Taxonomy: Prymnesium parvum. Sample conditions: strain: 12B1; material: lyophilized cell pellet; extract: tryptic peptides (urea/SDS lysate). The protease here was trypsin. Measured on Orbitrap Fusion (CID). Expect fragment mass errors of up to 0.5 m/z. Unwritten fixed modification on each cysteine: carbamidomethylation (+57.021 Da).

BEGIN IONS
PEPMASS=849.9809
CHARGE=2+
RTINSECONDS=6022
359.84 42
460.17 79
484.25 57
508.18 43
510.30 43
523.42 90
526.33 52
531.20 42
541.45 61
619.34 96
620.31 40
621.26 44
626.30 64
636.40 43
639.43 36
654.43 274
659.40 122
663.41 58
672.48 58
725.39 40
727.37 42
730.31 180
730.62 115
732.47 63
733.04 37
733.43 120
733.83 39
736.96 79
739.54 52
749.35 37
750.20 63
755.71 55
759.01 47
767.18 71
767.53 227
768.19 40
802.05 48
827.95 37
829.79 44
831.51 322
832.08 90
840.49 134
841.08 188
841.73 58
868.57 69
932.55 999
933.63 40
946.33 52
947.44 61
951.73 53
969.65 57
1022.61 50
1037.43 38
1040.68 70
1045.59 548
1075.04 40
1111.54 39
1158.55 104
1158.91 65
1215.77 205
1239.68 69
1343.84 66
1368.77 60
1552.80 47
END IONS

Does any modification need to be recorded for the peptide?
Negative.

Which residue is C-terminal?
K = lysine.

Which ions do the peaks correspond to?
659.40 is y6 | 730.31 is y7 +A | 831.51 is y8 +T | 932.55 is y9 +T | 1045.59 is y10 +I | 1158.55 is y11 +L | 1215.77 is y12 +G | 1343.84 is y13 +Q | 672.48 is y13(2+) | 736.96 is y14(2+) +E | 484.25 is b4 | 541.45 is b5 +G | 654.43 is b6 +L | 767.53 is b7 +I | 868.57 is b8 +T | 969.65 is b9 +T | 1040.68 is b10 +A | 1239.68 is b12 +QA | 1368.77 is b13 +E | 1552.80 is b15 +LA | 636.40 is b6-H2O | 951.73 is b9-H2O | 1022.61 is b10-H2O | 739.54 is a7 | 523.42 is b5-H2O or y10(2+) | 841.08 is precursor-H2O(2+) | 933.63 is y9 iso1

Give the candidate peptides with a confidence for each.
  LLEQGLITTAQAELAK (confident)